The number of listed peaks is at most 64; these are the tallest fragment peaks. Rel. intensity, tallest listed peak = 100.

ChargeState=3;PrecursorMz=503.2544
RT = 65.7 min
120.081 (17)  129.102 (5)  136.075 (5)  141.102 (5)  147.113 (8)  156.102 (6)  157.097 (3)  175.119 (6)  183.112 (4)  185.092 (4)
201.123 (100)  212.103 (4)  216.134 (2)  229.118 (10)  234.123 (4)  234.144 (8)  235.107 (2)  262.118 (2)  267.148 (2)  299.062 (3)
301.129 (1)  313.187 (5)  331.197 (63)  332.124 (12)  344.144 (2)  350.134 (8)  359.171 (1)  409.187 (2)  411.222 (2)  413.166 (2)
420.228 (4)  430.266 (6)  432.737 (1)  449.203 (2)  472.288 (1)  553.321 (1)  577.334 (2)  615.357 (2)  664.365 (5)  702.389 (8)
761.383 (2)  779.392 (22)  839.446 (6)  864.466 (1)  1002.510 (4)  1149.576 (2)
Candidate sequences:
- PNFFYHSNQVVR [probable]
Modified residues: none
Molecular formula: C70H98N20O18
Share of listed intensity explained: 17%
Measured neutral mass: 1506.741 Da
Peptide ends: one end was not made by the enzyme
Residues whose order the peaks leave open: P1-N2, N8-V11
Marked peaks:
120.081 (17)[imm(F)]  129.102 (5)[?]  136.075 (5)[imm(Y)]  141.102 (5)[?]  147.113 (8)[?]  156.102 (6)[?]  157.097 (3)[?]  175.119 (6)[y1]  183.112 (4)[?]  185.092 (4)[?]
201.123 (100)[?]  212.103 (4)[b2]  216.134 (2)[?]  229.118 (10)[?]  234.123 (4)[?]  234.144 (8)[?]  235.107 (2)[?]  262.118 (2)[?]  267.148 (2)[?]  299.062 (3)[?]
301.129 (1)[?]  313.187 (5)[?]  331.197 (63)[?]  332.124 (12)[?]  344.144 (2)[?]  350.134 (8)[?]  359.171 (1)[b3]  409.187 (2)[?]  411.222 (2)[y7-H2O 2+]  413.166 (2)[?]
420.228 (4)[y7 2+]  430.266 (6)[?]  432.737 (1)[?]  449.203 (2)[?]  472.288 (1)[?]  553.321 (1)[?]  577.334 (2)[?]  615.357 (2)[y5]  664.365 (5)[?]  702.389 (8)[y6]
761.383 (2)[?]  779.392 (22)[?]  839.446 (6)[y7]  864.466 (1)[?]  1002.510 (4)[y8]  1149.576 (2)[y9]

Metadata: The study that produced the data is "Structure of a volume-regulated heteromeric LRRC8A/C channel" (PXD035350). Species in the dataset: Homo sapiens and Mus musculus. The digesting enzyme was trypsin. Instrument = Orbitrap Exploris 480.